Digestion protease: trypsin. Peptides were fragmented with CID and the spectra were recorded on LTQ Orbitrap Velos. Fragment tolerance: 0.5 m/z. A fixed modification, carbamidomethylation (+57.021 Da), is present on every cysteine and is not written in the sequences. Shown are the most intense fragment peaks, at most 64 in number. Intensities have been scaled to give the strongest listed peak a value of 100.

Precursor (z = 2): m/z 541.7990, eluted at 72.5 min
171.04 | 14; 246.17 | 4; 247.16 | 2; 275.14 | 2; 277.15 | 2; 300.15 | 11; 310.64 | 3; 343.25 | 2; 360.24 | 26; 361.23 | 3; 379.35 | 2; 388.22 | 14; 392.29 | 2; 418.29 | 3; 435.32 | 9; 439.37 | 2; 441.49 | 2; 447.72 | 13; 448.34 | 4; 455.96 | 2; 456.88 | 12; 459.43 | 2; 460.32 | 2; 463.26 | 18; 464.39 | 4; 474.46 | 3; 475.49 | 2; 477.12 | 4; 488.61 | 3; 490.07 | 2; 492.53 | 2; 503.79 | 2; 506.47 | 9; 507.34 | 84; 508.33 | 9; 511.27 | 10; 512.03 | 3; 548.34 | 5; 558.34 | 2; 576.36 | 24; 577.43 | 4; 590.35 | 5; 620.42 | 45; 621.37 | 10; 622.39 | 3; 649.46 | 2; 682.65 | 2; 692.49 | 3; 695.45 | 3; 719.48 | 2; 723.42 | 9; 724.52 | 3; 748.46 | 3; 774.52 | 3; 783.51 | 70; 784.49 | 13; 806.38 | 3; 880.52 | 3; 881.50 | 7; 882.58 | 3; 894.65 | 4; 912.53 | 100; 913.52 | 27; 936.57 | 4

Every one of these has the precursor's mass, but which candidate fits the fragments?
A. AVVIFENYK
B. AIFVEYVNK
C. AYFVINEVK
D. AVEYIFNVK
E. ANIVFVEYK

D, i.e. AVEYIFNVK.

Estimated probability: 0.99
Assignments: 246.17 is y2, 360.24 is y3, 507.34 is y4, 620.42 is y5, 783.51 is y6, 912.53 is y7, 456.88 is y7(2+), 506.47 is y8(2+), 171.04 is b2, 300.15 is b3, 463.26 is b4, 576.36 is b5, 723.42 is b6, 936.57 is b8, 343.25 is y3-17, 558.34 is b5-18, 548.34 is a5, 695.45 is a6, 361.23 is y3 isotope, 464.39 is b4 isotope, 508.33 is y4 isotope, 577.43 is b5 isotope, 621.37 is y5 isotope, 724.52 is b6 isotope, 784.49 is y6 isotope, 913.52 is y7 isotope